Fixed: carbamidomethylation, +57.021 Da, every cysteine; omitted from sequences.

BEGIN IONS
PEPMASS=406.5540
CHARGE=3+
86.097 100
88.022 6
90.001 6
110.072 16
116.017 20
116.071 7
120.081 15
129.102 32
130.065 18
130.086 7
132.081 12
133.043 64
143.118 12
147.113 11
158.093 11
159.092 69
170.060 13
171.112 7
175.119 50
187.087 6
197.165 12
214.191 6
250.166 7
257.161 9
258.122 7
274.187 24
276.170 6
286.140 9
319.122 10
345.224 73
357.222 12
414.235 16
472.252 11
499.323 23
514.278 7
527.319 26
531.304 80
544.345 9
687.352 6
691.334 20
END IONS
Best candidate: KLDGICWAVR - 99%
Modifications: only the fixed ones
Formula: C54H88N16O14S
Precursor mass error: +1.2 ppm
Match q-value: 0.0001
Precursor neutral mass: 1216.640 Da
Residues the ladder does not order: K1-G4
Matched peaks:
86.10  L/I immonium
133.04  C(cam) immonium
143.12  GI-CO internal
158.09  y1-NH3
159.09  W immonium
171.11  GI internal
175.12  y1
214.19  a2
257.16  y2-NH3
258.12  WA internal
274.19  y2
286.14  LDG internal
345.22  y3
414.24  b4
499.32  a5
514.28  y4-NH3
527.32  b5
531.30  y4
687.35  b6
691.33  y5

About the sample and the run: The proteins were cleaved with trypsin.